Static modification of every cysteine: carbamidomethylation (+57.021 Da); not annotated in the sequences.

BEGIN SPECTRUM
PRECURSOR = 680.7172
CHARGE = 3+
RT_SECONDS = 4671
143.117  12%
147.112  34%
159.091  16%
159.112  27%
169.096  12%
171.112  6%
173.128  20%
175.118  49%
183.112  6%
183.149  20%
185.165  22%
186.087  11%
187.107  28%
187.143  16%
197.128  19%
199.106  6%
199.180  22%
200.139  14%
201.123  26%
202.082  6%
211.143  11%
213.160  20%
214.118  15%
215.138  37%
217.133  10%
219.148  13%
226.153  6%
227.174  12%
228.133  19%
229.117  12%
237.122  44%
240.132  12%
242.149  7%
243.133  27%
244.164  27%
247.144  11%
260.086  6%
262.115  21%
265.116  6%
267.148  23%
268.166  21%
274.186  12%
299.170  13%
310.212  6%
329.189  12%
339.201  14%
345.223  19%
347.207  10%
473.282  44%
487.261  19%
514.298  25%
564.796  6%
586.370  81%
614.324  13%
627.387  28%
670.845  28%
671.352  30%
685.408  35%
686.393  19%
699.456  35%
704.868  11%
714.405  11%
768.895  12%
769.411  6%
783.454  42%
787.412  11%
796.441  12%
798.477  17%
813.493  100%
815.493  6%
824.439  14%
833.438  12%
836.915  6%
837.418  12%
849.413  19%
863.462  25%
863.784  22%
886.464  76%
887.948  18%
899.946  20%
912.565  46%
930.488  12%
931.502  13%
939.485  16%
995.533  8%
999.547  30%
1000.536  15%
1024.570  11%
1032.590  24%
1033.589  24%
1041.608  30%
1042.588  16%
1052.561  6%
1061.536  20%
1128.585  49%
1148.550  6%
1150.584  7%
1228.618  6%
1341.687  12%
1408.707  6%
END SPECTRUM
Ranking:
1. KATGGVISGDIEVNLLQAVR	99%
PTMs: none | Formula: C88H154N26O29 | Precursor mass error: -3.8 ppm | Share of listed intensity explained: 38% | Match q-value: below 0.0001 | From protein: G domain-containing protein (100119416, A0A7M7G4G5) | Residues: 249-268 | Order not shown by the fragments: K1-A2, T3-V6, G9-D10
Assignments:
- 813.493: y(7)
- 586.370: y(5)
- 886.464: b(10)
- 1128.585: b(12)
- 175.118: y(1)
- 912.565: y(8)
- 473.282: y(4)
- 699.456: y(6)
- 671.352: b(14) 2+
- 999.547: b(11)
- 1041.608: y(9)
- 627.387: b(7)
- 514.298: b(6)
- 345.223: y(3)
- 214.118: internal GGV
- 200.139: b(2)
- 299.170: internal QAV
- 614.324: b(13) 2+
- 274.186: y(2)
- 1341.687: b(14)
- 714.405: b(8)
- 1024.570: y(9)-NH3
- 183.112: b(2)-NH3
- 564.796: b(12) 2+
- 260.086: internal SGD

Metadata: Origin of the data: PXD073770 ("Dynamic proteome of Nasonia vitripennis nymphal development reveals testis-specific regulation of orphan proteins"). The sample derives from Nasonia vitripennis. enzyme=trypsin. Recorded on Q Exactive HF.